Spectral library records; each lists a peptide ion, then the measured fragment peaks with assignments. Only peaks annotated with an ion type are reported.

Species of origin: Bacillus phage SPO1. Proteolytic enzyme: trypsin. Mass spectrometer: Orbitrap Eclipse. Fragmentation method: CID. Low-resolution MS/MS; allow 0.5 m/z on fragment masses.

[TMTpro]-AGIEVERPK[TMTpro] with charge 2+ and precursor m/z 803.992
Mz 376.05; ab 377; annotation b1
Mz 451.14; ab 318; annotation y1
Mz 518.08; ab 136; annotation a3
Mz 546.20; ab 297; annotation b3
Mz 675.24; ab 376; annotation b4
Mz 704.19; ab 725; annotation y3
Mz 795.08; ab 443; annotation precursor-18(2+)
Mz 903.29; ab 607; annotation b6
Mz 932.25; ab 416; annotation y5
Mz 1061.24; ab 291; annotation y6
Mz 1231.37; ab 999; annotation y8
Mz 1232.25; ab 158; annotation y8 M+1
Reliability: 99%

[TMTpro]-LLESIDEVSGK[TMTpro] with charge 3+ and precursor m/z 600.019
Mz 451.04; ab 561; annotation y1
Mz 451.94; ab 77; annotation y1 M+1
Mz 488.22; ab 154; annotation b6(2+)
Mz 508.28; ab 530; annotation y2
Mz 509.30; ab 77; annotation y2 M+1
Mz 543.57; ab 195; annotation b7-18(2+)
Mz 553.07; ab 319; annotation b7(2+)
Mz 569.98; ab 122; annotation y8(2+)
Mz 595.09; ab 137; annotation y3
Mz 645.93; ab 999; annotation b9(2+)
Mz 665.39; ab 170; annotation b10-18(2+)
Mz 674.16; ab 140; annotation b10(2+)
Mz 823.21; ab 33; annotation y5
Mz 860.12; ab 105; annotation b5
Mz 1104.44; ab 62; annotation b7
Reliability: 99%